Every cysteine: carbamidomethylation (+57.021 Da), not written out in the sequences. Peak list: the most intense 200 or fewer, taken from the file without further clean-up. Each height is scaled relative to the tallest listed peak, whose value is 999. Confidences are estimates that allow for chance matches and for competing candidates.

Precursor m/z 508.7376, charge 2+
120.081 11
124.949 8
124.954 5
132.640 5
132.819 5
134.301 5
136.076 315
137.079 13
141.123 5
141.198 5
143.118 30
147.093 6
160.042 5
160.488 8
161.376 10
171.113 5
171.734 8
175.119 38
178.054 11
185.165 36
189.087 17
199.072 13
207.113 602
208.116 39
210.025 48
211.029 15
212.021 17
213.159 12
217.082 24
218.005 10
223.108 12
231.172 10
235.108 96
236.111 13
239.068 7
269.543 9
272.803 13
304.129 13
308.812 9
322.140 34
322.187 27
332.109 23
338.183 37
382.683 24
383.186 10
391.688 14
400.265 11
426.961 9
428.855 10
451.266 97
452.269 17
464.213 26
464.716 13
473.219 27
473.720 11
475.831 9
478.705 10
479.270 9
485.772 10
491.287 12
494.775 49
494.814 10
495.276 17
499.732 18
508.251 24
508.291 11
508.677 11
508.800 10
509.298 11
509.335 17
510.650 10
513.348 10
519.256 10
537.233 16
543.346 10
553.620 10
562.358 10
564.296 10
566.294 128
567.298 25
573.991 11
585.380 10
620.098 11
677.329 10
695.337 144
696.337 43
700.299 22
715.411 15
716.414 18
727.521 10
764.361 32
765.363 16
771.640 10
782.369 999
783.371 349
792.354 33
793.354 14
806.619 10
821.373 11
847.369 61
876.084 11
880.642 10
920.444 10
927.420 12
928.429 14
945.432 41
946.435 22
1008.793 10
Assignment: AYSEDIYR (high, 99%)
Modified residues: none; Calculated monoisotopic mass: 1015.4611 Da; Precursor mass error: -0.4 ppm; Share of listed intensity explained: 77%; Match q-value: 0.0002; Stretches of unproven order: none
Fragment ions:
- 175.119: y1
- 338.183: y2
- 451.266: y3
- 566.294: y4
- 695.337: y5
- 782.369: y6
- 391.688: y6++
- 945.432: y7
- 473.219: y7++
- 235.108: b2
- 322.140: b3
- 677.329: y5-H2O
- 764.361: y6-H2O
- 382.683: y6-H2O++
- 927.420: y7-H2O
- 464.213: y7-H2O++
- 304.129: b3-H2O
- 207.113: a2
- 499.732: precursor-H2O++
- 189.087: int SE-CO
- 199.072: int SE-H2O
- 217.082: int SE
- 332.109: int SED
- 136.076: Y immonium
- 137.079: Y immonium M+1
- 208.116: a2 M+1
- 236.111: b2 M+1
- 383.186: y6-H2O++ M+1
- 452.269: y3 M+1
- 464.716: y7-H2O++ M+1
- 473.720: y7++ M+1
- 567.298: y4 M+1
- 696.337: y5 M+1
- 765.363: y6-H2O M+1
- 783.371: y6 M+1
- 946.435: y7 M+1

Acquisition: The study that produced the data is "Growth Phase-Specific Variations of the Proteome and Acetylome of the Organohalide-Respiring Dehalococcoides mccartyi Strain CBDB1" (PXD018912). Taxon: Dehalococcoides mccartyi CBDB1. Protein cleavage by trypsin.